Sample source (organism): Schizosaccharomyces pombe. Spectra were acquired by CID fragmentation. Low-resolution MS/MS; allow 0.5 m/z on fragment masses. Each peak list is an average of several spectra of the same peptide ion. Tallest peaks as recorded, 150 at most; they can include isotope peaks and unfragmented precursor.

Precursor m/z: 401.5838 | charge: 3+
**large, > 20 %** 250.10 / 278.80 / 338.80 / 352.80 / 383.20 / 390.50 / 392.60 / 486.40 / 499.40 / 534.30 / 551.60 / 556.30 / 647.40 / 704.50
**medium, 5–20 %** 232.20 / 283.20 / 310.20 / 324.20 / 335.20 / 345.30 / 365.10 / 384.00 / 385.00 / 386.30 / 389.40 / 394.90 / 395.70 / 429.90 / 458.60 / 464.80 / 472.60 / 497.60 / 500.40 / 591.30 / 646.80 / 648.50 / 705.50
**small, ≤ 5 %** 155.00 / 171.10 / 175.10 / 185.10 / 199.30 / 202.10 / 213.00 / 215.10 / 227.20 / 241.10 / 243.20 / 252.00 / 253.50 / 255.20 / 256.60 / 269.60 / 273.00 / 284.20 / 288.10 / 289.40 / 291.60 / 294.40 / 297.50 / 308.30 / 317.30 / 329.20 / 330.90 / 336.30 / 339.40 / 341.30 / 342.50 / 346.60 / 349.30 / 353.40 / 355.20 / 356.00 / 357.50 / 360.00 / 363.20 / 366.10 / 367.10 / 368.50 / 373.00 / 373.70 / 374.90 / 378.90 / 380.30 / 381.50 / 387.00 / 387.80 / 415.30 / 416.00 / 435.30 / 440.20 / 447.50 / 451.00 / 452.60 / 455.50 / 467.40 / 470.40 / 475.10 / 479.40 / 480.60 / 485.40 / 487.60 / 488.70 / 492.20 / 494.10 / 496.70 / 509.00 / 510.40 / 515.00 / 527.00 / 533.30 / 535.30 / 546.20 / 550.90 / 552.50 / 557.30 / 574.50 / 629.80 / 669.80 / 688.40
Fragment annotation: y1+ = 175.10 | y2+ = 232.20 | y6++ = 278.80 | b6++ = 324.20 | y7++ = 335.20 | y3+ = 345.30 | b7++ = 352.80 | b4+ = 435.30 | b10++ = 486.40 | y5+ = 499.40 | y5+ iso1 = 500.40 | b5+ = 534.30 | b5+ iso1 = 535.30 | y6+ = 556.30 | y6+ iso1 = 557.30 | b6+ = 647.40 | b6+ iso1 = 648.50 | b7+ = 704.50 | b7+ iso1 = 705.50
First choice: LHAIVIGPGLGR, very strong, 99%
PTMs: none; Chemical formula: C55H95N17O13; Cleavages seen: 7 of 11; From protein: ATP-dependent (S)-NAD(P)H-hydrate dehydratase (SPCC61.03, O94347); Location: 113-124; Protein's organism: Schizosaccharomyces pombe; Residues the ladder does not order: L1-I4, P8-G9